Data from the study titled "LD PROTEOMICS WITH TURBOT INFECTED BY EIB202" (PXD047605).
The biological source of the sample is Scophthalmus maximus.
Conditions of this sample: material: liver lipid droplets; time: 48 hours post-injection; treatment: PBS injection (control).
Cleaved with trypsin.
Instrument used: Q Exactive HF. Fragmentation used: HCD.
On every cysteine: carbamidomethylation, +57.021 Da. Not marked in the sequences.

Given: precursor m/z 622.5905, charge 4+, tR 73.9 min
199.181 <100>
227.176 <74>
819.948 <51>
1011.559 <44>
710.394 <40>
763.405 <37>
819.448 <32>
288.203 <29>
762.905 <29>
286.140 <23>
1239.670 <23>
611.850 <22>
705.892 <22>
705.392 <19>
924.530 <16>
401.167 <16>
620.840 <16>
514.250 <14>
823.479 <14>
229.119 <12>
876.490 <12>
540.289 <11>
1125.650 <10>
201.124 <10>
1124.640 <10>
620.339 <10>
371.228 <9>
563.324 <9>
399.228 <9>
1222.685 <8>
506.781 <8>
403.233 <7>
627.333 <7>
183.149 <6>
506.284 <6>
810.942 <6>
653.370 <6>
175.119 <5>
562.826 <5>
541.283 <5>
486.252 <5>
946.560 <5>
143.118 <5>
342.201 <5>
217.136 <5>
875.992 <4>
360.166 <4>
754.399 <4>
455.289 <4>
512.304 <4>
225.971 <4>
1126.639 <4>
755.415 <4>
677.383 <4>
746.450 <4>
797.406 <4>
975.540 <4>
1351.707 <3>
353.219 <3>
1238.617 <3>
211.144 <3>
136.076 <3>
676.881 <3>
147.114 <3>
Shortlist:
1) MLDIYTQISSIPIGYNHPALLK (prob. 0.90)
Mods: none; Calculated monoisotopic mass: 2486.3243 Da; Precursor mass error: +3.4 ppm; Neutral mass: 2486.333 Da
Peak labels: y1 (147.114), y9 2+ (506.781), y10 (1125.650), y10 2+ (563.324), y11 (1222.685), y11 2+ (611.850), y14 2+ (755.415), y16 2+ (875.992), b3 (360.166), a2 (217.136), Y immonium (136.076)
Looks chimeric with: ILIDGIDISTIGLHDLR/3 at m/z 622.02, with y1 (175.119), b2 (227.176), y2 (288.203), y3 (403.233), b4 (455.289), b5 (512.304), y4 (540.289), y5 (653.370), y6 (710.394), y7 (823.479), y8 (924.530), y9 (1011.559), y10 (1124.640), y11 (1239.670)